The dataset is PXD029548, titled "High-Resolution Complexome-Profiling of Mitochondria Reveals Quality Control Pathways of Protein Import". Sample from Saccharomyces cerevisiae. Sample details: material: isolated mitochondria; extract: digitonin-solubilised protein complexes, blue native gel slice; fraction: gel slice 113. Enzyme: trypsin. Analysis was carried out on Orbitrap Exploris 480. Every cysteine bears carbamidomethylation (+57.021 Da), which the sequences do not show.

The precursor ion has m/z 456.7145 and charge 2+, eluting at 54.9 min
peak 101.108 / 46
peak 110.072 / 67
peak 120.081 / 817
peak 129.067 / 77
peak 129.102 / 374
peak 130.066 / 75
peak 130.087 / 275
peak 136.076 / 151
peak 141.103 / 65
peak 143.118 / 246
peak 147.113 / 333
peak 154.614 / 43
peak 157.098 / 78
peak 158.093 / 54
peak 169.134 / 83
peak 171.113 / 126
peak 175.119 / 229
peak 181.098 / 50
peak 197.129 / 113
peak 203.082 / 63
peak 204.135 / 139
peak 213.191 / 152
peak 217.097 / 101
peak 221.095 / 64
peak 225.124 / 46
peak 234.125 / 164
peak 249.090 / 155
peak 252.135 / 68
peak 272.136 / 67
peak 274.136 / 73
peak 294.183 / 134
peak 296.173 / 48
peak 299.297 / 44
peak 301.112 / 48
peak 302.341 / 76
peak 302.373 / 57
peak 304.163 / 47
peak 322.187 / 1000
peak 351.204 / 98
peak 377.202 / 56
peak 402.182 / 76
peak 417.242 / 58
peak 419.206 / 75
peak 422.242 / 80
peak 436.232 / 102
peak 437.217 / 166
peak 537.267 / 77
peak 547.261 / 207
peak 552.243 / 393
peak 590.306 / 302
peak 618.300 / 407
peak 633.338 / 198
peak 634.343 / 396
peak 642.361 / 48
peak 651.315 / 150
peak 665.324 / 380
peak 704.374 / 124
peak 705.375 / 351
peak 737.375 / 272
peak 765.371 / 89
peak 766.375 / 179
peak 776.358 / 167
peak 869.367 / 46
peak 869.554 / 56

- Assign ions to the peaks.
  147.113 = y1 +K, 204.135 = y2 +G, 351.204 = y3 +F, 422.242 = y4 +A, 537.267 = y5 +D, 651.315 = y6 +N, 129.102 = y1-18, 130.087 = y1-17, 234.125 = a2, 101.108 = Imm-K, 120.081 = Imm-F

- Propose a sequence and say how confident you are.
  {"NFNDAFGK": "very strong"}

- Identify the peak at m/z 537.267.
  It is y5 at m/z 537.267: the last 5 residues (DAFGK), charge 1+.